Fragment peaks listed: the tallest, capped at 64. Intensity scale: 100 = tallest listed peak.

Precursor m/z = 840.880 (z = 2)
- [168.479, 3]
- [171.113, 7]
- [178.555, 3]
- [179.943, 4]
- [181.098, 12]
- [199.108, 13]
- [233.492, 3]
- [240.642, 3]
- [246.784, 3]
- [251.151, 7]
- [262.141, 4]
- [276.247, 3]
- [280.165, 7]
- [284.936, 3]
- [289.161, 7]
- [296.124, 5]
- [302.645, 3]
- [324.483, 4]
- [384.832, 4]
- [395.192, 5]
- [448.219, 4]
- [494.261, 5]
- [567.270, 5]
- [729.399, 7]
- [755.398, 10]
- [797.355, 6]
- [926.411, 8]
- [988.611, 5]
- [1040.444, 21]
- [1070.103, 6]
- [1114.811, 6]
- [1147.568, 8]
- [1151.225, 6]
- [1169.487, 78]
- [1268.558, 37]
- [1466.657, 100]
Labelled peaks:
289.161: y2
567.270: y4
797.355: y6
1040.444: y8
1169.487: y9
1268.558: y10
1466.657: y12
395.192: b4-H2O
494.261: b5-H2O
171.113: internal-PT-CO
181.098: internal-PT-H2O
199.108: internal-PT
ID: VDPTVENEETFMNR
Confidence in the match: high
Could also be: none in contention
PTMs: none
Share of listed intensity explained: 71%
Bonds covered: 7 of 13
Source protein: Mortality factor 4-like protein 1 (Morf4l1, P60762)
Protein positions: 179-192

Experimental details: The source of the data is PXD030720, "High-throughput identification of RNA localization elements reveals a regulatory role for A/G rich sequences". Origin (species): Mus musculus. Recorded for this sample: material: RNA pull-down eluate from differentiated neuronal cell lysate; extract: desthiobiotinylated RNA affinity purification. Enzyme used for proteolysis: trypsin. Run on Q Exactive HF. The peak lists were processed by MaxQuant, which moves fragments of known charge to their 1+ m/z.